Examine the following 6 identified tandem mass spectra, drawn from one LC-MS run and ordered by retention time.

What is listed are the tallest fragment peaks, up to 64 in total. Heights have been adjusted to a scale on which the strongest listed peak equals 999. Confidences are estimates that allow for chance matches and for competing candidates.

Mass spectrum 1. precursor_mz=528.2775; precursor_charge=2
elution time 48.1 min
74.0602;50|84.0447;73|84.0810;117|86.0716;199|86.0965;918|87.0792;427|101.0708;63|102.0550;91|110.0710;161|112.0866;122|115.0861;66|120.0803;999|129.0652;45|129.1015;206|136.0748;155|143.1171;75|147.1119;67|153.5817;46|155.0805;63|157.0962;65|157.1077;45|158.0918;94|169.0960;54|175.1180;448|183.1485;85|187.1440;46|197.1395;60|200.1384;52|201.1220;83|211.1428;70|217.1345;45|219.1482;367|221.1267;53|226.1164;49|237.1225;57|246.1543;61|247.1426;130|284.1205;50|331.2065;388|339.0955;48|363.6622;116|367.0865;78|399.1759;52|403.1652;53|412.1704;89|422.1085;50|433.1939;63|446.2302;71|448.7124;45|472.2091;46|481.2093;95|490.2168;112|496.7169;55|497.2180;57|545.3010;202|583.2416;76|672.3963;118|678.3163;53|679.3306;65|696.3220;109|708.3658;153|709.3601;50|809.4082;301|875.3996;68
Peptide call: VFTYGELAR
Confidence: firm
PTMs: none
Bonds covered: 5 of 8
Peak identities: {"immonium T": 74.0602, "immonium E-H2O": 84.0447, "immonium L/I": 86.0965, "immonium E": 102.0550, "immonium R-NH3": 112.0866, "immonium F": 120.0803, "immonium Y": 136.0748, "y1-H2O": 157.1077, "y1-NH3": 158.0918, "y1": 175.1180, "a2": 219.1482, "y2": 246.1543, "b2": 247.1426, "y5": 545.3010, "y6": 708.3658, "y7": 809.4082}

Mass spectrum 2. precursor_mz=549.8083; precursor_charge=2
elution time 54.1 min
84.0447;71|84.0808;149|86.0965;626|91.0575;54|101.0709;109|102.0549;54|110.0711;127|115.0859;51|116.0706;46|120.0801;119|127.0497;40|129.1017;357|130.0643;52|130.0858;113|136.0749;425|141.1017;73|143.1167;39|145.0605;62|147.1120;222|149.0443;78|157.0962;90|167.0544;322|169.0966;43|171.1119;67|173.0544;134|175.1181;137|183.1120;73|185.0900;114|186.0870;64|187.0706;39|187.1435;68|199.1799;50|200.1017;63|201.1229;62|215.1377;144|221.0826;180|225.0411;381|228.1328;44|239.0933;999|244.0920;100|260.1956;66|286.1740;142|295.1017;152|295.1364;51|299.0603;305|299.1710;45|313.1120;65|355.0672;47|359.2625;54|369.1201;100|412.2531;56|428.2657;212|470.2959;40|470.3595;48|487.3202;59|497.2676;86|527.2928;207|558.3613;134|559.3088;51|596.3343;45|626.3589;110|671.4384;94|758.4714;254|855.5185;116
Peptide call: GDAPSLAQVLK
Confidence: firm
PTMs: none
Bonds covered: 9 of 10
Peak identities: {"immonium Q-NH3": 84.0447, "immonium K-NH3": 84.0808, "immonium L/I": 86.0965, "immonium Q": 101.0709, "y1-H2O": 129.1017, "y1-NH3": 130.0858, "a2": 145.0605, "y1": 147.1120, "b2": 173.0544, "b3": 244.0920, "y2": 260.1956, "int. AQV": 299.1710, "y3": 359.2625, "int. LAQV": 412.2531, "y8 2+": 428.2657, "y4-NH3": 470.2959, "y4": 487.3202, "int. PSLAQ": 497.2676, "y5": 558.3613, "int. PSLAQV": 596.3343, "y6": 671.4384, "y7": 758.4714, "y8": 855.5185}

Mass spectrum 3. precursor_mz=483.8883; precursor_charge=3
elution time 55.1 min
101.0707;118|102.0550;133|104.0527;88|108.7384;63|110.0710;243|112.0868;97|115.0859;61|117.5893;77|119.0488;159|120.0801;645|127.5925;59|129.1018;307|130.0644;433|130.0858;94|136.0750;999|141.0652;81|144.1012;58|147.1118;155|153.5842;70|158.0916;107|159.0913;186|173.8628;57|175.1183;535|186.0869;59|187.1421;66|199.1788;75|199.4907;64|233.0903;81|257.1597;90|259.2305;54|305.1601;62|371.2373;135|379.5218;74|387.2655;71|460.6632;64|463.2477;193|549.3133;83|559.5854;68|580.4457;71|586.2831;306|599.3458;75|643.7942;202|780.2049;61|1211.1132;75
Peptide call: YDMDRYGAGVFR
Confidence: good
PTMs: none
Bonds covered: 5 of 11
Peak identities: {"immonium M": 104.0527, "immonium R-NH3": 112.0868, "immonium F": 120.0801, "immonium Y": 136.0750, "y1-NH3": 158.0916, "y1": 175.1183, "int. GAG": 186.0869, "y2-NH3": 305.1601, "y8 2+": 463.2477, "y5": 549.3133, "y10 2+": 586.2831, "y11 2+": 643.7942}

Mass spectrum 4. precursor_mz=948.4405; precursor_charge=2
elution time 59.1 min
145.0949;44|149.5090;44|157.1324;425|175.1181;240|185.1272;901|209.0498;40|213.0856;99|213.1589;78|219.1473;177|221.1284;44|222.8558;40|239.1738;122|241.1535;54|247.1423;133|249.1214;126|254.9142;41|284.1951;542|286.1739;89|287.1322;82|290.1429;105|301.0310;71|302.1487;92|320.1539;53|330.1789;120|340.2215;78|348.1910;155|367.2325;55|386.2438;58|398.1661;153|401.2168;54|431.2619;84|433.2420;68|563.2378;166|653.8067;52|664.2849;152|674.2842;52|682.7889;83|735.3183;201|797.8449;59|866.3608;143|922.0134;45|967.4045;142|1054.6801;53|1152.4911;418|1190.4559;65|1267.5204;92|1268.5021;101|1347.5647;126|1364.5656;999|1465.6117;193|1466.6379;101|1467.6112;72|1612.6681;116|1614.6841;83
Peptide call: AIVFTPDGQTMATGSEDR
Confidence: firm
PTMs: none
Bonds covered: 13 of 17
Peak identities: {"a2": 157.1324, "y1": 175.1181, "b2": 185.1272, "int. PD": 213.0856, "int. IV": 213.1589, "int. VF-CO": 219.1473, "int. FT-CO": 221.1284, "int. VF": 247.1423, "int. FT": 249.1214, "b3": 284.1951, "int. GQT": 287.1322, "y2": 290.1429, "int. VFT-H2O": 330.1789, "int. VFT": 348.1910, "int. PDGQ": 398.1661, "b4": 431.2619, "y5": 563.2378, "y6": 664.2849, "y13 2+": 682.7889, "y7": 735.3183, "y15-H2O 2+": 797.8449, "y8": 866.3608, "y9": 967.4045, "y11": 1152.4911, "y12": 1267.5204, "y13": 1364.5656, "y14": 1465.6117, "y15": 1612.6681}

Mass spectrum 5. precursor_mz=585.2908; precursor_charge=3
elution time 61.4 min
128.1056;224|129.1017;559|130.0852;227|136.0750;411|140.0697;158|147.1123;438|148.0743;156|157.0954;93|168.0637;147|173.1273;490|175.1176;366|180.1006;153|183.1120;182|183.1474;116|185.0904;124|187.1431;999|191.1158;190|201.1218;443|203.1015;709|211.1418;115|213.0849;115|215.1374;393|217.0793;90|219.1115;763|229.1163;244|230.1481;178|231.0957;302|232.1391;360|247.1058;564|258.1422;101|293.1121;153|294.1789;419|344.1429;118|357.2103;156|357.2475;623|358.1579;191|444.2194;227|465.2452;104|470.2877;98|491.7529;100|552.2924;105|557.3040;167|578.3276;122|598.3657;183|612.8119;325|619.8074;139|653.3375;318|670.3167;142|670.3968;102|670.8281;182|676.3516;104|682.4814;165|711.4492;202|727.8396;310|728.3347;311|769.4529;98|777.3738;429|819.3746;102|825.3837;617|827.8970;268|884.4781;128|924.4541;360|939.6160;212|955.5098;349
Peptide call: VTVDDLERWEAAHGR
Confidence: firm
PTMs: none
Bonds covered: 8 of 14
Peak identities: {"a2": 173.1273, "y1": 175.1176, "b2-H2O": 183.1120, "b2": 201.1218, "y2": 232.1391, "int. DDL": 344.1429, "int. DLE": 358.1579, "y8 2+": 491.7529, "y10 2+": 612.8119, "y11 2+": 670.3167, "y12 2+": 727.8396, "y12 2+ isotope": 728.3347, "y13 2+": 777.3738, "y14-NH3 2+": 819.3746, "y14 2+": 827.8970}

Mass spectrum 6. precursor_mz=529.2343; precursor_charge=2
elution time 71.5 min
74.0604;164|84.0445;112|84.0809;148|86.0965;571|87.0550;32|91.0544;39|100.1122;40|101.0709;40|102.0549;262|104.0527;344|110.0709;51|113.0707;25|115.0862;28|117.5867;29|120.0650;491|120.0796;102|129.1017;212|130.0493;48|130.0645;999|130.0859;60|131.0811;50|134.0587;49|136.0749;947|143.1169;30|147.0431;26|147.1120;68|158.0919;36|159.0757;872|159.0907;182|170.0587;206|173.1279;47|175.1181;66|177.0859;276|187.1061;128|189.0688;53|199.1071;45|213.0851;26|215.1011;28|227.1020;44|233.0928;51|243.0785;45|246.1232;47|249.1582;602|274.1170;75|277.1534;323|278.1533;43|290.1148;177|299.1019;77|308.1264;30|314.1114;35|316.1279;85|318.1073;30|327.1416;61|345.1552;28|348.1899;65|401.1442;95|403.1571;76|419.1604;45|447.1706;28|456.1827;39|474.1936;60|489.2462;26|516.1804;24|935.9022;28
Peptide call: YLASWEMGT
Confidence: good
PTMs: none
Bonds covered: 5 of 8
Peak identities: {"immonium T": 74.0604, "immonium E-H2O": 84.0445, "immonium L/I": 86.0965, "y1-H2O": 102.0549, "immonium M": 104.0527, "y1": 120.0650, "immonium Y": 136.0749, "y2-H2O": 159.0757, "immonium W": 159.0907, "y2": 177.0859, "int. MG": 189.0688, "int. SW-CO": 246.1232, "a2": 249.1582, "int. SW": 274.1170, "b2": 277.1534, "y3-H2O": 290.1148, "y3": 308.1264, "int. WE": 316.1279, "int. ASW-H2O": 327.1416, "int. ASW": 345.1552, "b3": 348.1899, "int. SWE": 403.1571, "y4-H2O": 419.1604, "int. WEM": 447.1706, "int. ASWE": 474.1936}

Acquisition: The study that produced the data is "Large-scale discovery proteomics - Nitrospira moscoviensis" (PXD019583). The analysed material came from Nitrospira moscoviensis. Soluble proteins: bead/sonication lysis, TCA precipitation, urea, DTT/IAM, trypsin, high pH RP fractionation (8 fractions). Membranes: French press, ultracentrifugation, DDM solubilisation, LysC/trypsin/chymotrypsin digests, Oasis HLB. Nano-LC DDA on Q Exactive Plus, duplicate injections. Recorded for this sample: run type: fraction series; strain: M-1; genome: NZ_CP011801.1; material: cells; medium: NOB mineral salts medium with nitrite; setting: membrane bioreactor, steady state; extract: soluble protein fraction, high pH reversed-phase fractionated; fraction: high pH fraction 4. The proteins were cleaved with trypsin.